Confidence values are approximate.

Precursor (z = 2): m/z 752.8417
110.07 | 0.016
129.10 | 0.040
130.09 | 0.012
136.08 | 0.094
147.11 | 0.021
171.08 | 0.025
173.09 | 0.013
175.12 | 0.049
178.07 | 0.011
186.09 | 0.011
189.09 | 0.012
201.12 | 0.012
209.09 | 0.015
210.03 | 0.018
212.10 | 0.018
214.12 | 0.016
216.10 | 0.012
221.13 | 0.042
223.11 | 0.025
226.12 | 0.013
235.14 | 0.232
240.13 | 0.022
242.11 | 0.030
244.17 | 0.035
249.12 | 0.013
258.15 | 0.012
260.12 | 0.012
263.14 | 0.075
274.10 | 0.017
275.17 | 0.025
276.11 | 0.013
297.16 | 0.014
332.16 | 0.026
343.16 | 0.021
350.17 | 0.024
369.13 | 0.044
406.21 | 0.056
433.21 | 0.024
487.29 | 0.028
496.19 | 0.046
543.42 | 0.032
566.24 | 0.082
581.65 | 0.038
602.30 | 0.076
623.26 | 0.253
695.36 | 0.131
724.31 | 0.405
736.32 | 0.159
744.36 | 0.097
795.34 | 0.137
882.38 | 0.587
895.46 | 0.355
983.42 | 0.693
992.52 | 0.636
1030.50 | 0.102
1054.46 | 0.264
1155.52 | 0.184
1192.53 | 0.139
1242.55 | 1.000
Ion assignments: {"y1": 147.11, "y3": 275.17, "y4": 406.21, "y5": 566.24, "y6": 623.26, "y7": 724.31, "y8": 795.34, "y9": 882.38, "y10": 983.42, "y11": 1054.46, "y12": 1155.52, "y13": 1242.55, "b2": 263.14, "b3": 350.17, "y1-H2O": 129.10, "y1-NH3": 130.09, "y2-NH3": 201.12, "y3-NH3": 258.15, "b3-H2O": 332.16, "b4-H2O": 433.21, "a2": 235.14, "internal-ST-H2O": 171.08, "internal-TA": 173.09, "internal-ST": 189.09, "internal-STA-H2O": 242.11, "internal-STA": 260.12, "immonium Y": 136.08}
Call: YVSTATSATGC[+57.0215]MGAK
How sure: 99%
Modifications: carbamidomethylation on C11; Molecular formula: C61H101N17O23S2; Calculated mass: 1503.6698 Da; Error: -0.6 ppm; Explained intensity: 66%; Bond coverage: 12 of 14; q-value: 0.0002; Order taken from the database: Y1-V2, G13-A14

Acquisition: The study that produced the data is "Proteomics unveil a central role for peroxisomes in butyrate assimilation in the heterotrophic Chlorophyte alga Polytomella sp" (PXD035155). The sample material stems from Polytomella sp. SAG 198.80. Conditions of this sample: strain: SAG 198.80; material: cells; medium: HBP medium with butyrate (1 gC/L); time: exponential growth phase. The digestion used trypsin. MS used: Q Exactive HF.